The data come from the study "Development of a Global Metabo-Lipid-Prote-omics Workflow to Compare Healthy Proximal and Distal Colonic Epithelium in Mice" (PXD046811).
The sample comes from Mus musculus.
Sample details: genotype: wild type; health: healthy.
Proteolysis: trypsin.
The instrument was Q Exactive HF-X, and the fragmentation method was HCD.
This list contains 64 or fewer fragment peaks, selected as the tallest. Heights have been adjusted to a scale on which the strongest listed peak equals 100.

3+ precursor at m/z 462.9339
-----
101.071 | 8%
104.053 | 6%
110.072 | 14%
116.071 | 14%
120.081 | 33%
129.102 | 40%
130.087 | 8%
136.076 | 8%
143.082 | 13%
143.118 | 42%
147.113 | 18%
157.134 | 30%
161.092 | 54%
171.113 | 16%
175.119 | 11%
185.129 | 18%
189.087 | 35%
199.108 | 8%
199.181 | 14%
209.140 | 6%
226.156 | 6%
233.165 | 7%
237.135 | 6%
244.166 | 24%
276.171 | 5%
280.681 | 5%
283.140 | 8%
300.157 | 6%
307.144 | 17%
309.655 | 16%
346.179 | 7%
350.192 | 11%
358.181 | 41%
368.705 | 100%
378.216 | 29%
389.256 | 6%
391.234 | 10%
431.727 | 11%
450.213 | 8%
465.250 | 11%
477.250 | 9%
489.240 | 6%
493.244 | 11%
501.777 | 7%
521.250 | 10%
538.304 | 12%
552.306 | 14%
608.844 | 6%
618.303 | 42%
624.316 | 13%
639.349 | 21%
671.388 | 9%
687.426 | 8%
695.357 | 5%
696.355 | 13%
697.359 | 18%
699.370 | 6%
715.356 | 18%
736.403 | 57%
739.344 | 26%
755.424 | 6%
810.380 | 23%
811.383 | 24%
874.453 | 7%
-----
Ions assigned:
147.113,y1 +K
874.453,y8
501.777,y9++ +K
552.306,y10++ +T
608.844,y11++ +L
171.113,b2 +GI
129.102,y1-H2O
130.087,y1-NH3
143.118,a2
Possible sequences:
1) GILTKEDAELAVK	probable
Modified residues: none
Chemical formula: C61H107N15O21
Theoretical neutral mass: 1385.7766 Da
Precursor error: +2.4 ppm
Explained intensity: 14%
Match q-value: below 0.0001
Source protein: 2-Hydroxyacid oxidase 2 (Hao2, Q9NYQ2)
Protein positions: 225-237
Precursor neutral mass: 1385.780 Da
Probably mixed in: FKLPGQPPASMGR, 3+, precursor 462.58. Ions: y1 175.119, b2 276.171, b3 389.256, y4 450.213, y5 521.250, y6 618.303, b6 671.388, y7 715.356